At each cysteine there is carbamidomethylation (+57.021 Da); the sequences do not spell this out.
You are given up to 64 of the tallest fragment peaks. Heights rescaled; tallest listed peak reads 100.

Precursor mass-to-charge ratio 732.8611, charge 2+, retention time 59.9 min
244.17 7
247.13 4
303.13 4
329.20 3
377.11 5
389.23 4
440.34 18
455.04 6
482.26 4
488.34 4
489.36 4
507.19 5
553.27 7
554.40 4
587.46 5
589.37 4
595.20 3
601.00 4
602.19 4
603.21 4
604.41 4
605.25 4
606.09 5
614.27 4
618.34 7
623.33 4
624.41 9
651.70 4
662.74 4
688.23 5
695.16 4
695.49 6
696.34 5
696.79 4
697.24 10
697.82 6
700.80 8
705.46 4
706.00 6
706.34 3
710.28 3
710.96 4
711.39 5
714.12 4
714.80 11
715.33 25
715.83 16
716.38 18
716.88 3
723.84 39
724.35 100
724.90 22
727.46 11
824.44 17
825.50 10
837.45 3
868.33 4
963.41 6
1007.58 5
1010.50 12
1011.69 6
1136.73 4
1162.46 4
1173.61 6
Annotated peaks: y2 +QR (303.13), y3 +H (440.34), y4 +I (553.27), y5 +A (624.41), y6 +A (695.49), y7 +E (824.44), y9 +SV (1010.50), y10 +Y (1173.61), b10 (1162.46), b5-H2O (623.33), b9-H2O (1007.58), precursor-H2O++ (724.35), y7 iso1 (825.50), y9 iso1 (1011.69)
Top hit: QYYSVEAAIHQR, 0.99
Elemental formula: C65H97N19O20
Precursor mass error: -5.5 ppm
Backbone bonds with an ion: 8 of 11
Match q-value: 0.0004
Source protein: 40S ribosomal protein S26 (AB1Y20_000551, A0AB34K530)
Taxon: Prymnesium parvum
Observed mass: 1463.708 Da
Order taken from the database: Q1-Y2, S4-V5, Q11-R12

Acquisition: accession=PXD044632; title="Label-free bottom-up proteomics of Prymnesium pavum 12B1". The sample material stems from Prymnesium parvum. Experimental condition: strain: 12B1; material: lyophilized cell pellet; extract: tryptic peptides (urea/SDS lysate). Proteolysis was carried out with trypsin. Fragmentation was carried out by CID, with Orbitrap Fusion as the instrument. Fragments were measured at unit resolution, so match them within 0.5 m/z.